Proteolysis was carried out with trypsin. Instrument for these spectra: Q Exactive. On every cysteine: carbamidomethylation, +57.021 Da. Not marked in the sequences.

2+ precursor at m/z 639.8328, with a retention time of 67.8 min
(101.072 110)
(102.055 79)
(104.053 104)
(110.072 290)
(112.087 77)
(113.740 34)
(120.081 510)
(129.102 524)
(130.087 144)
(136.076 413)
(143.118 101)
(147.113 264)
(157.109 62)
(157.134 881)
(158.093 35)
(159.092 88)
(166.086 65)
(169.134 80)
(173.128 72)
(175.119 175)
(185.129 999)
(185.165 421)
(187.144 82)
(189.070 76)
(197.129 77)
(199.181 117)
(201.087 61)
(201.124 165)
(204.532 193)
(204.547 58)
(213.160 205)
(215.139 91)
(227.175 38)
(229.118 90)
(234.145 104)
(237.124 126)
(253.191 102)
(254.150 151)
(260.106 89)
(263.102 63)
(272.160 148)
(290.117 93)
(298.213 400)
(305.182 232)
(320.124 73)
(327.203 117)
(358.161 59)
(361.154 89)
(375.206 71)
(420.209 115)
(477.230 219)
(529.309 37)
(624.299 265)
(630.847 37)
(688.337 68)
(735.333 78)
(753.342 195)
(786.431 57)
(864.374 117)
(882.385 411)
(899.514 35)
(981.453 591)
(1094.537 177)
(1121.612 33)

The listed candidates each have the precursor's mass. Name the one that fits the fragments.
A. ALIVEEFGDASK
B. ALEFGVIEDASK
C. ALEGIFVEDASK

The answer is A. b and y ion matches: 12 for A, 6 for B and 6 for C.

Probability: 99%
Ion assignments: 102.055 immonium E; 120.081 immonium F; 129.102 y1-H2O; 130.087 y1-NH3; 147.113 y1; 157.134 a2; 185.129 b2; 185.165 internal IV-CO; 199.181 internal LI-CO; 201.124 internal VE-CO; 213.160 internal IV; 227.175 internal LI; 229.118 internal VE; 234.145 y2; 298.213 b3; 305.182 y3; 320.124 internal FGD; 358.161 internal VEE; 420.209 y4; 477.230 y5; 624.299 y6; 735.333 y7-H2O; 753.342 y7; 864.374 y8-H2O; 882.385 y8; 981.453 y9; 1094.537 y10